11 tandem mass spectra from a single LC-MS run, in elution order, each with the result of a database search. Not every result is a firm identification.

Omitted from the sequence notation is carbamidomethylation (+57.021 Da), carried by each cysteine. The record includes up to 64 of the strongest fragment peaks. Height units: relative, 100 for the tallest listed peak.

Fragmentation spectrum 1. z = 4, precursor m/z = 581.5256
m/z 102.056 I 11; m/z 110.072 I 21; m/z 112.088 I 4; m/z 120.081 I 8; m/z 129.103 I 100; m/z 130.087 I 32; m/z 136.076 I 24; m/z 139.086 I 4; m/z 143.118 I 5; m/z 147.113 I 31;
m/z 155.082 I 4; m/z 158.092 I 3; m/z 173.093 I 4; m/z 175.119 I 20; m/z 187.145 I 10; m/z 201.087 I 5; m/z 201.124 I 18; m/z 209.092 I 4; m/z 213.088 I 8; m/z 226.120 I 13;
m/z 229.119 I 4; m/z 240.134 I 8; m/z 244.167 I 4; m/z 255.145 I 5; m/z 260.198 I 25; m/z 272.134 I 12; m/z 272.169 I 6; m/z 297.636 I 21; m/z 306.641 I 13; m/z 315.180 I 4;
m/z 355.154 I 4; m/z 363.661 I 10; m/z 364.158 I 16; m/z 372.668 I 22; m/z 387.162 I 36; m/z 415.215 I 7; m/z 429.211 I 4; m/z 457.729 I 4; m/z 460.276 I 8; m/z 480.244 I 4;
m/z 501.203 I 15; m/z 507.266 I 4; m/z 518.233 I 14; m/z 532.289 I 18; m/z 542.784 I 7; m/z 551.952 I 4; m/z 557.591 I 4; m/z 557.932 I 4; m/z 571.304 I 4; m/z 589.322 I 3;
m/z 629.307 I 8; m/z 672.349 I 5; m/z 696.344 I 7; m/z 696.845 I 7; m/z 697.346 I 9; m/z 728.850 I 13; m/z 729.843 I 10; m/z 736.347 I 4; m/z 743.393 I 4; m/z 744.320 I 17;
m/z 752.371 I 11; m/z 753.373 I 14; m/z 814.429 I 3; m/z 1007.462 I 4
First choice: RDDNKDIDSEKEAAM(+15.99)EAEIK
Estimated probability: 99%
Peaks accounted for: 102.056 = imm(E), 112.088 = imm(R-NH3), 129.103 = y1-H2O, 130.087 = y1-NH3, 147.113 = y1, 260.198 = y2, 272.134 = b2, 306.641 = b5-NH3^2, 363.661 = b6-H2O^2, 364.158 = b6-NH3^2, 372.668 = b6^2, 387.162 = b3, 429.211 = b7^2, 460.276 = y4, 501.203 = b4, 571.304 = y5-H2O, 589.322 = y5, 629.307 = b5, 736.347 = y6, 743.393 = y7-CH4SO, 744.320 = b6, 814.429 = y8-CH4SO, 1007.462 = y9

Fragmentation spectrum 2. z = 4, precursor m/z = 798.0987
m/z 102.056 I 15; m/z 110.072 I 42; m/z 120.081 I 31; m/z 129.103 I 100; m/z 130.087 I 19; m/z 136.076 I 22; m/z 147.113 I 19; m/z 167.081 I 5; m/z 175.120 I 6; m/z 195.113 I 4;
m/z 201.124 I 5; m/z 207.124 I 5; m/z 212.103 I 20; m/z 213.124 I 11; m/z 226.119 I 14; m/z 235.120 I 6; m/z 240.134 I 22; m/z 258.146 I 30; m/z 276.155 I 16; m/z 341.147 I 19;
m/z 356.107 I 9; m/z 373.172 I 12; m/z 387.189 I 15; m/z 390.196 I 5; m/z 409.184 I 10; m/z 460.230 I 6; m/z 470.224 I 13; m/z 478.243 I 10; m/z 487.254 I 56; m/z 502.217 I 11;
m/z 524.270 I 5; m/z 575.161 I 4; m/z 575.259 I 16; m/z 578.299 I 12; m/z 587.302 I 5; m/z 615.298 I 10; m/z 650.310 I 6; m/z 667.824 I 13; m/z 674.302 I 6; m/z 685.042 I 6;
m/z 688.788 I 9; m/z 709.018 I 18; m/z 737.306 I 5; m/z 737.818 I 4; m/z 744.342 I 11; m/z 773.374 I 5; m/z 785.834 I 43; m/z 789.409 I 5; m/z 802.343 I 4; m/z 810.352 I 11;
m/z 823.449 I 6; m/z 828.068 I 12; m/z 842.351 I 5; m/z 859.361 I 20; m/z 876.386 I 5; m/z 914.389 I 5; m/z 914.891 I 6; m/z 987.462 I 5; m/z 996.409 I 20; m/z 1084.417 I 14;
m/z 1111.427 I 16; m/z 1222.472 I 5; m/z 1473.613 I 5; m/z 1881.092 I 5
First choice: KEEDLEDKNNFGAEPPHQN(+0.98)GECYPNEK
Estimated probability: 98%
Peaks accounted for: 102.056 = imm(E), 110.072 = imm(H), 120.081 = imm(F), 129.103 = y1-H2O, 130.087 = y1-NH3, 136.076 = imm(Y), 147.113 = y1, 195.113 = int. PP, 212.103 = int. PN, 235.120 = y4-H2O^2, 240.134 = b2-H2O, 258.146 = b2, 276.155 = y2, 341.147 = int. PNE, 373.172 = y3-NH3, 387.189 = b3, 390.196 = y3, 460.230 = int. PPHQ, 470.224 = y4-NH3, 487.254 = y4, 502.217 = b4, 575.259 = int. PPHQN(+0.98), 587.302 = a5, 615.298 = b5, 650.310 = y5, 688.788 = y11^2, 737.306 = y12^2, 744.342 = b6, 785.834 = y13^2, 810.352 = y6, 842.351 = b7-NH3, 859.361 = b7, 914.389 = y16^2, 914.891 = y16^2 iso1, 987.462 = b8, 996.409 = y8, 1111.427 = y9, 1222.472 = y10-NH3, 1473.613 = y12

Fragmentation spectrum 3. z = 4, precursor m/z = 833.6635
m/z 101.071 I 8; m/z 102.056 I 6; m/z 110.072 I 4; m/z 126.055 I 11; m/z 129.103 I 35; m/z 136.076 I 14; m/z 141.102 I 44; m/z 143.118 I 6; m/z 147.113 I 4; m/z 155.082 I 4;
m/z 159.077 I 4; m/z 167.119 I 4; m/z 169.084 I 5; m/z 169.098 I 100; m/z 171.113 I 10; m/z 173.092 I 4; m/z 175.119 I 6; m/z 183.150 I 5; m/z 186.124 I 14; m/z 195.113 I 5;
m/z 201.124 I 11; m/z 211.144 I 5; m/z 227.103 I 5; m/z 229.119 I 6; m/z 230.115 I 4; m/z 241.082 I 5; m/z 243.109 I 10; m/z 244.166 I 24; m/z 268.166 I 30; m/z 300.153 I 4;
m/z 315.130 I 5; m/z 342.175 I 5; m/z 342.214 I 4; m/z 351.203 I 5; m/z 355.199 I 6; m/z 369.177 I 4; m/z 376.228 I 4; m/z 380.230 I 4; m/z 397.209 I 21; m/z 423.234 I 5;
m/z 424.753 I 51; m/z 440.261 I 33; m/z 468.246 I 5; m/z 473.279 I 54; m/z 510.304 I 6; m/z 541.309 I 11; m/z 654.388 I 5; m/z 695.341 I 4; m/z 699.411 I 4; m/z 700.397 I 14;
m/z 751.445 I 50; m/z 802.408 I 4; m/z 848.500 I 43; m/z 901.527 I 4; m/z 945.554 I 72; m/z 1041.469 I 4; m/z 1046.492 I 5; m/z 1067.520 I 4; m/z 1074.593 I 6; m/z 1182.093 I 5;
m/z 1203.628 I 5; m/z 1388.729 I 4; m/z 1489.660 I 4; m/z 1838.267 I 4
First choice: PAVEASTGGEATQETGKEEAGKEEPPPLTPPAR
Estimated probability: 90%
Peaks accounted for: 101.071 = imm(Q), 102.056 = imm(E), 141.102 = a2, 143.118 = int. AV-CO, 155.082 = int. AT-H2O, 159.077 = int. AS, 167.119 = int. PP-CO, 169.098 = b2, 171.113 = int. AV, 173.092 = int. AT, 175.119 = y1, 183.150 = int. PL-CO, 186.124 = int. GK, 195.113 = int. PP, 201.124 = int. VE-CO, 211.144 = int. PL, 227.103 = int. EP, 229.119 = int. VE, 230.115 = int. TQ, 268.166 = b3, 300.153 = int. AVE, 315.130 = int. GGEA, 376.228 = y7^2, 397.209 = b4, 423.234 = y4-NH3, 424.753 = y8^2, 440.261 = y4, 468.246 = b5, 473.279 = y9^2, 541.309 = y5, 654.388 = y6, 695.341 = b8-H2O, 751.445 = y7, 848.500 = y8, 945.554 = y9, 1074.593 = y10, 1203.628 = y11

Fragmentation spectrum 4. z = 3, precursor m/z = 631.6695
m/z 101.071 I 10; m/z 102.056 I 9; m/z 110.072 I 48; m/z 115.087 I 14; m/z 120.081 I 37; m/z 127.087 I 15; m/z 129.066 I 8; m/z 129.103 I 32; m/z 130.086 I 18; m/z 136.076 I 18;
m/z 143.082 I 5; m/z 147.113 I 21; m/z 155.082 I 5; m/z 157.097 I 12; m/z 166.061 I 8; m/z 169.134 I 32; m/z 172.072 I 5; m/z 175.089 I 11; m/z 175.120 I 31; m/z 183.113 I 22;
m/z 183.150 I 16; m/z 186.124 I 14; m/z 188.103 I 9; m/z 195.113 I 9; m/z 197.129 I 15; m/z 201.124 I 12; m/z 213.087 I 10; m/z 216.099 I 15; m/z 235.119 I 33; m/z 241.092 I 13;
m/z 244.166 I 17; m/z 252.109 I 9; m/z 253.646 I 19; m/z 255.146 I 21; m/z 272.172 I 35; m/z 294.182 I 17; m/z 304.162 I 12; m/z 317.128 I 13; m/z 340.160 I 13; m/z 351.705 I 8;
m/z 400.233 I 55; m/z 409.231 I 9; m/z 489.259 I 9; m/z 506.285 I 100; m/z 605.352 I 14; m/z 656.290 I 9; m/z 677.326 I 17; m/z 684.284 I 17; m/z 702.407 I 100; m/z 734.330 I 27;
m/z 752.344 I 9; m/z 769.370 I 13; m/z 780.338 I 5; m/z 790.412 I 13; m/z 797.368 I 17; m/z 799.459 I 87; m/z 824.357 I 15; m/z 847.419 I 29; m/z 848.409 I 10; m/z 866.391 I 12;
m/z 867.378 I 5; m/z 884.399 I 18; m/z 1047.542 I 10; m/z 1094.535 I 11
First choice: GNNFNHISPIPPVPHPR
Estimated probability: 99%
Peaks accounted for: 110.072 = imm(H), 120.081 = imm(F), 169.134 = int. PV-CO, 172.072 = b2, 175.120 = y1, 183.113 = int. IS-H2O, 195.113 = int. PP, 197.129 = int. PV, 201.124 = int. IS, 235.119 = int. PH, 252.109 = int. NH, 253.646 = y4^2, 255.146 = y2-NH3, 272.172 = y2, 294.182 = int. PPV, 351.705 = y6^2, 400.233 = y7^2, 409.231 = y3, 489.259 = y4-NH3, 506.285 = y4, 605.352 = y5, 656.290 = a6, 684.284 = b6, 702.407 = y6, 769.370 = a7, 780.338 = b7-NH3, 797.368 = b7, 799.459 = y7, 866.391 = b8-H2O, 867.378 = b8-NH3, 884.399 = b8, 1094.535 = b10

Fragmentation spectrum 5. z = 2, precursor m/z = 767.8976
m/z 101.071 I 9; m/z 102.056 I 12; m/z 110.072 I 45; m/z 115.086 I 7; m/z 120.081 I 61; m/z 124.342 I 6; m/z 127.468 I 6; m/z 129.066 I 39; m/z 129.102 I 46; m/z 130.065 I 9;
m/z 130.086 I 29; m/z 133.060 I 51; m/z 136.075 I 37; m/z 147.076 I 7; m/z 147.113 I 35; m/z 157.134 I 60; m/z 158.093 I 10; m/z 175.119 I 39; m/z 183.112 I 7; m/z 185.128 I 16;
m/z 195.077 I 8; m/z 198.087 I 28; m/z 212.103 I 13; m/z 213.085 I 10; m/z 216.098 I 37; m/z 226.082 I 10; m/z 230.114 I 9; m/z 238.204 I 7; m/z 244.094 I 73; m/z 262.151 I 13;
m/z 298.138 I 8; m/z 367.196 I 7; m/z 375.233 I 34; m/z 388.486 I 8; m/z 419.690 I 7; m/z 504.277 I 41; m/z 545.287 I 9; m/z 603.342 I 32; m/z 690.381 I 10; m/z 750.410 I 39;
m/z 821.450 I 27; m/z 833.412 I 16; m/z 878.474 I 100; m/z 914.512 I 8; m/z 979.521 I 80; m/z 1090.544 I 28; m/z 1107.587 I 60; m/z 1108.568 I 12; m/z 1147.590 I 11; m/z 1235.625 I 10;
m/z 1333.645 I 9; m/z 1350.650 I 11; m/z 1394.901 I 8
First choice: AIN(+0.98)QQTGAFVEISR
Estimated probability: 75%
Not ruled out: AINQ(+0.98)QTGAFVEISR (confidence 20%)
The doubt is over which residue is modified.
Peaks accounted for under the best match: 101.071 = imm(Q), 102.056 = imm(E), 120.081 = imm(F), 129.066 = int. GA, 157.134 = a2, 158.093 = y1-NH3, 175.119 = y1, 185.128 = b2, 212.103 = int. QT-H2O, 216.098 = int. N(+0.98)Q-CO, 230.114 = int. QT, 244.094 = int. N(+0.98)Q, 262.151 = y2, 375.233 = y3, 504.277 = y4, 545.287 = y10-H2O^2, 603.342 = y5, 750.410 = y6, 821.450 = y7, 878.474 = y8, 979.521 = y9, 1090.544 = y10-NH3, 1107.587 = y10, 1235.625 = y11, 1333.645 = y12-NH3, 1350.650 = y12

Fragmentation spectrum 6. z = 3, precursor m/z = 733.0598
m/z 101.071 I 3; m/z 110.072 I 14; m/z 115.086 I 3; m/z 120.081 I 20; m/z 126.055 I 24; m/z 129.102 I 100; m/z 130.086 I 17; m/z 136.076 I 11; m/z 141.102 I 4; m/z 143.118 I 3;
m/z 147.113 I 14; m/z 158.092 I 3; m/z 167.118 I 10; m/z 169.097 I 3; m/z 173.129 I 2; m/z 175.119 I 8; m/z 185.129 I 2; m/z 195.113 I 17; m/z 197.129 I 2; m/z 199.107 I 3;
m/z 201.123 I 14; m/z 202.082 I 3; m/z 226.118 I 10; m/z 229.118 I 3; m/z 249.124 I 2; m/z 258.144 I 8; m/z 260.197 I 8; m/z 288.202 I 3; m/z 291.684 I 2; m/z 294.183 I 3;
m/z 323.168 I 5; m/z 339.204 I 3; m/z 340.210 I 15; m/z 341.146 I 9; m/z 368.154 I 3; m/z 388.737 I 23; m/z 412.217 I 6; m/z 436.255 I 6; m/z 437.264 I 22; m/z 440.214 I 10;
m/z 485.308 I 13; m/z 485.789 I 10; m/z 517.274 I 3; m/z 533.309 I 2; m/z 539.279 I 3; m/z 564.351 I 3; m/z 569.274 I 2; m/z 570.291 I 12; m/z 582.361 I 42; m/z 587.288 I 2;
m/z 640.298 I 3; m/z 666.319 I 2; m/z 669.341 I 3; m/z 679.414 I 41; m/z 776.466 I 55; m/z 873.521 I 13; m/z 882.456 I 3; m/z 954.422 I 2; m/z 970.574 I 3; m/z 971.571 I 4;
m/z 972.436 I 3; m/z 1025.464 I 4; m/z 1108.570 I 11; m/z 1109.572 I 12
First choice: SGGSAGGLAEGAGALAPPPPPPQIK
Estimated probability: 90%
Peaks accounted for: 101.071 = imm(Q), 129.102 = y1-H2O, 130.086 = y1-NH3, 141.102 = int. AP-CO, 147.113 = y1, 167.118 = int. PP-CO, 169.097 = int. AP, 185.129 = int. LA, 195.113 = int. PP, 202.082 = b3, 226.118 = int. PQ, 260.197 = y2, 291.684 = y5^2, 339.204 = int. PQI, 340.210 = y6^2, 388.737 = y7^2, 436.255 = int. PPQI, 437.264 = y8^2, 485.308 = y4, 485.789 = y9^2, 517.274 = int. PPPPQ, 533.309 = int. PPPQI, 569.274 = b8-H2O, 582.361 = y5, 679.414 = y6, 776.466 = y7, 873.521 = y8, 954.422 = b13-H2O, 970.574 = y9, 971.571 = y9 iso1, 972.436 = b13, 1025.464 = b14-H2O

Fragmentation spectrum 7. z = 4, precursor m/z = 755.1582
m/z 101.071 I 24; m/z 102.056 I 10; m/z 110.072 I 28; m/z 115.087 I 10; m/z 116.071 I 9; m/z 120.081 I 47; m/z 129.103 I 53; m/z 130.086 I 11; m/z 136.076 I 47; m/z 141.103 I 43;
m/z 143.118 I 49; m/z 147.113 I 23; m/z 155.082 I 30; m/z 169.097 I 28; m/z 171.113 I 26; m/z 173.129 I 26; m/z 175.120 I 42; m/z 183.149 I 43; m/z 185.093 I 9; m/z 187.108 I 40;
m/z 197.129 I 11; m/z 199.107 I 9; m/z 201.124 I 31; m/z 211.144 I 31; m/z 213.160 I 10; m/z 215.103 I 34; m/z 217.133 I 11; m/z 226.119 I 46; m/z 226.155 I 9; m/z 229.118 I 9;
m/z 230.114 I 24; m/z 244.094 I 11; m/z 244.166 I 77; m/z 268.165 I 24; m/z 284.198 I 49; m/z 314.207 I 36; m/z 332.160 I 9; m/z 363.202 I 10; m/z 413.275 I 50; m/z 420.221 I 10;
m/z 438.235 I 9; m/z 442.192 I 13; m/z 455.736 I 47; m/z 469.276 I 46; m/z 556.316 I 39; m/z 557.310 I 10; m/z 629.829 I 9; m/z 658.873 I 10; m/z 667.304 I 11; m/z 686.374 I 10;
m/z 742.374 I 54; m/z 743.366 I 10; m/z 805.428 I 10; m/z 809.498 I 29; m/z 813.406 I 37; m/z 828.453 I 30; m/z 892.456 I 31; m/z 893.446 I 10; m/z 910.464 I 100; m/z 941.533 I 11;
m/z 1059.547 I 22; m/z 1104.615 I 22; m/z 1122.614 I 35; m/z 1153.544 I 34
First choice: GLLAQGLRPESPPPAGPLLN(+0.98)GAPAGESPQPK
Estimated probability: 90%
Peaks accounted for: 101.071 = imm(Q), 102.056 = imm(E), 129.103 = y1-H2O, 130.086 = y1-NH3, 141.103 = int. PA-CO, 143.118 = a2, 147.113 = y1, 155.082 = int. GP, 169.097 = int. PA, 171.113 = b2, 183.149 = int. PL-CO, 185.093 = int. SP, 201.124 = int. LN(+0.98)-CO, 211.144 = int. PL, 226.119 = int. PQ, 226.155 = y2-H2O, 229.118 = int. LN(+0.98), 244.094 = int. N(+0.98)GA, 244.166 = y2, 268.165 = int. GPL, 284.198 = b3, 363.202 = int. PPPA, 442.192 = int. ESPQ, 455.736 = y9^2, 469.276 = y4, 556.316 = y5, 658.873 = b13^2, 742.374 = y7, 809.498 = b8, 813.406 = y8, 892.456 = y9-H2O, 893.446 = y9-NH3, 910.464 = y9, 1104.615 = b11-H2O, 1122.614 = b11, 1153.544 = y12

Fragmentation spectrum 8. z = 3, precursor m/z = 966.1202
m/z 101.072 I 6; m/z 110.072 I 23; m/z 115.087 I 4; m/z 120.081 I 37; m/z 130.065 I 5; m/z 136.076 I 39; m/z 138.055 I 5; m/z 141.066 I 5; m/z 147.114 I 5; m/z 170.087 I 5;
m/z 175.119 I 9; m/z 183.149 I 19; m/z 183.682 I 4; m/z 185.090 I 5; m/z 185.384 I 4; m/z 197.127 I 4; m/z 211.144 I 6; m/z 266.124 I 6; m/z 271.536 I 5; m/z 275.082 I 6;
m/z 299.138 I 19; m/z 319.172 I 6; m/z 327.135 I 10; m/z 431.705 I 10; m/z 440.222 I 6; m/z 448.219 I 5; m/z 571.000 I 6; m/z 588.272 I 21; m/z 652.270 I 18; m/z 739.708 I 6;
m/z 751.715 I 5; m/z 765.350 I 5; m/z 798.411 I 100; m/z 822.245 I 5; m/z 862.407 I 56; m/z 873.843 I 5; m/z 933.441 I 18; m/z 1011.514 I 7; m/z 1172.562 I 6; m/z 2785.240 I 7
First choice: YYLVHQEPLENFQCNVPLGM(+15.99)ESGR
Estimated probability: 90%
Peaks accounted for: 101.072 = imm(Q), 110.072 = imm(H), 120.081 = imm(F), 136.076 = imm(Y), 175.119 = y1, 183.149 = int. PL-CO, 197.127 = int. VP, 211.144 = int. PL, 266.124 = int. HQ, 275.082 = int. CN, 299.138 = a2, 319.172 = y3, 327.135 = b2, 431.705 = y8^2, 440.222 = b3, 448.219 = y4, 588.272 = y6-CH4SO, 652.270 = y6, 765.350 = y7, 798.411 = y8-CH4SO, 862.407 = y8, 933.441 = b7, 1011.514 = y10-CH4SO

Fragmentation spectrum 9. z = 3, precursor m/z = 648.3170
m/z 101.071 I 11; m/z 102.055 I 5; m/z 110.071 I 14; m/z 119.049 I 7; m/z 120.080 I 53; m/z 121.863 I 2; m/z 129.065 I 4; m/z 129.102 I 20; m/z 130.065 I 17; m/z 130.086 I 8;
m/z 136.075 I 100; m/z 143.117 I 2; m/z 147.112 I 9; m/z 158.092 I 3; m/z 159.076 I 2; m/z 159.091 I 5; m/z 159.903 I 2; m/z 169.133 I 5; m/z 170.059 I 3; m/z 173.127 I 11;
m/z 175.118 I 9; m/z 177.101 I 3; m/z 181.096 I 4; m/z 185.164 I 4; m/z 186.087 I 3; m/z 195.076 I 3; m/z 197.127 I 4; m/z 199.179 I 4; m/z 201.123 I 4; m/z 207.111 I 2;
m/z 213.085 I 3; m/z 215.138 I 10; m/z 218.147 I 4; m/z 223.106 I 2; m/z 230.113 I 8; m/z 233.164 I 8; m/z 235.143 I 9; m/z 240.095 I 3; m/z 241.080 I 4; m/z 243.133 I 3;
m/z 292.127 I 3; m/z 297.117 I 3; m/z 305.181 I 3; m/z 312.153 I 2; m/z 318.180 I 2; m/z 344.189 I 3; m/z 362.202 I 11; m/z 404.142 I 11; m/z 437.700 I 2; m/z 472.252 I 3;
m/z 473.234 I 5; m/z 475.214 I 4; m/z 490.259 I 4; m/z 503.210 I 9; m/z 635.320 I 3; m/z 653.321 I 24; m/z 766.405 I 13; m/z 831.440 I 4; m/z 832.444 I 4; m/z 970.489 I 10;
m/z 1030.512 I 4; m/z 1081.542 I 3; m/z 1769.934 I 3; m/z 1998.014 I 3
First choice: (-17.03)-QEYVLTQQGFIYQGSAK
Estimated probability: 90%
Peaks accounted for: 101.071 = imm(Q), 102.055 = imm(E), 120.080 = imm(F), 129.102 = y1-H2O, 130.086 = y1-NH3, 136.075 = imm(Y), 147.112 = y1, 158.092 = int. QG-CO, 159.076 = int. SA, 186.087 = int. QG, 197.127 = int. LT-H2O, 201.123 = y2-NH3, 213.085 = a2, 215.138 = int. LT, 218.147 = y2, 230.113 = int. TQ, 241.080 = b2, 292.127 = int. YQ, 305.181 = y3, 318.180 = int. GFI, 344.189 = y4-H2O, 362.202 = y4, 404.142 = b3, 472.252 = y5-H2O, 473.234 = y5-NH3, 475.214 = a4, 490.259 = y5, 503.210 = b4, 653.321 = y6, 766.405 = y7, 970.489 = y9

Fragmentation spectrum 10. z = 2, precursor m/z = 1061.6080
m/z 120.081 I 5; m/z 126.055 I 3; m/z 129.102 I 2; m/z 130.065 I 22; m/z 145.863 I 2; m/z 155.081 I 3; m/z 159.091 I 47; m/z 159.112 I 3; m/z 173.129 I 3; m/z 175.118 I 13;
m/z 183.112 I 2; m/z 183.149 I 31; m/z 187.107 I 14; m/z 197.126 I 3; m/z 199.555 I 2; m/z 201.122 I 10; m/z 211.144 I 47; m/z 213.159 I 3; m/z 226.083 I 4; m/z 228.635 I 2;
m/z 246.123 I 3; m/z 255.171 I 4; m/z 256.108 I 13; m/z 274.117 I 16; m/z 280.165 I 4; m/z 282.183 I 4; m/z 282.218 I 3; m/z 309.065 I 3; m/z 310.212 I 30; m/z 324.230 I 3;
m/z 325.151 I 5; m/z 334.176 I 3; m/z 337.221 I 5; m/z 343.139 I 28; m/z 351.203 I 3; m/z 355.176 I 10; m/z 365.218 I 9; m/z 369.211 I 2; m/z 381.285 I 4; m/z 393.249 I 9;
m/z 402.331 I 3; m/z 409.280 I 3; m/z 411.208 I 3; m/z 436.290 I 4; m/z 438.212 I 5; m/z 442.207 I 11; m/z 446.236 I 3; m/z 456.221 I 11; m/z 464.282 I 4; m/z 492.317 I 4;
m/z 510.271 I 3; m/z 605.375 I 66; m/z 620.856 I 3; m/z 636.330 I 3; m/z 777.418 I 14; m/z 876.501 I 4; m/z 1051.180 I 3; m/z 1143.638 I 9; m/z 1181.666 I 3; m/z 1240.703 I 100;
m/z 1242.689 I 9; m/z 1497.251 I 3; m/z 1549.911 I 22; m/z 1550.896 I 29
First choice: VSWSLPLVPGPLVGDGFLLR
Estimated probability: 90%
Peaks accounted for: 120.081 = imm(F), 155.081 = int. PG, 159.091 = imm(W), 159.112 = a2, 173.129 = int. SL-CO, 175.118 = y1, 183.112 = int. SL-H2O, 183.149 = int. LP-CO, 187.107 = b2, 197.126 = int. VP, 201.122 = int. SL, 211.144 = int. LP, 213.159 = int. LV, 246.123 = int. SW-CO, 256.108 = int. SW-H2O, 274.117 = int. SW, 310.212 = int. PLV, 324.230 = int. LPL, 351.203 = int. VPGP, 355.176 = b3-H2O, 365.218 = int. PGPL, 442.207 = b4-H2O, 464.282 = int. PLVPG, 605.375 = y5, 620.856 = y12^2, 777.418 = y7, 1240.703 = y12, 1549.911 = y15

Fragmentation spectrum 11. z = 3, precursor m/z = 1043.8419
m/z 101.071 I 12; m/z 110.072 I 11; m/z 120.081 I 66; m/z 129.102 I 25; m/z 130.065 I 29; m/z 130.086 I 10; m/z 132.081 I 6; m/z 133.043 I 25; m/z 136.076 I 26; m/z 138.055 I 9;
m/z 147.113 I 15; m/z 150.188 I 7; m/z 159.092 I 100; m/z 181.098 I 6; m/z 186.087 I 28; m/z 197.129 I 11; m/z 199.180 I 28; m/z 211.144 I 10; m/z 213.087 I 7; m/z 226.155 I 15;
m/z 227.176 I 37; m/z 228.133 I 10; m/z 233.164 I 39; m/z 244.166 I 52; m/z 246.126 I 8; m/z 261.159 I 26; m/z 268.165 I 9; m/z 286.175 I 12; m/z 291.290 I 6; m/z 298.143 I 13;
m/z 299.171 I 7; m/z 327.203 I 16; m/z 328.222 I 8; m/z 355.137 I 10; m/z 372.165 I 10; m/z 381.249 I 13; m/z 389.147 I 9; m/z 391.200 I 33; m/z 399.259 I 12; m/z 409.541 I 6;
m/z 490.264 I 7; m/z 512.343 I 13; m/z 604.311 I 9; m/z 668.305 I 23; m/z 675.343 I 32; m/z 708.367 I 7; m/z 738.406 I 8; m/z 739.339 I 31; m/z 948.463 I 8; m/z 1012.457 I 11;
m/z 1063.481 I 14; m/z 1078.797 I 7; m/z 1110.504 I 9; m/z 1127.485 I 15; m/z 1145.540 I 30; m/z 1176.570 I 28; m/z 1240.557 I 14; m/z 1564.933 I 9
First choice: LLTALNECTEWGQIFILDCLANYM(+15.99)PK
Estimated probability: 99%
Peaks accounted for: 101.071 = imm(Q), 120.081 = imm(F), 129.102 = y1-H2O, 130.086 = y1-NH3, 133.043 = imm(C(cam)), 136.076 = imm(Y), 147.113 = y1, 159.092 = imm(W), 186.087 = int. GQ, 199.180 = a2, 226.155 = y2-H2O, 227.176 = b2, 228.133 = int. LN, 233.164 = int. IF-CO, 244.166 = y2, 261.159 = int. IF, 268.165 = int. LTA-H2O, 286.175 = int. LTA, 299.171 = int. ALN, 327.203 = y3-CH4SO, 328.222 = b3, 372.165 = int. WGQ, 381.249 = b4-H2O, 389.147 = int. LDC, 391.200 = y3, 399.259 = b4, 490.264 = y4-CH4SO, 512.343 = b5, 604.311 = y5-CH4SO, 668.305 = y5, 675.343 = y6-CH4SO, 738.406 = b7-NH3, 739.339 = y6, 948.463 = y8-CH4SO, 1012.457 = y8, 1063.481 = y9-CH4SO, 1127.485 = y9, 1145.540 = b10, 1176.570 = y10-CH4SO, 1240.557 = y10

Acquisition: The sample originates from Homo sapiens. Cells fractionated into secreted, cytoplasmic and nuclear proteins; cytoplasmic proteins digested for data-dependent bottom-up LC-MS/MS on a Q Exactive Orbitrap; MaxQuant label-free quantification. Digestion enzyme: trypsin. Fragmentation by HCD.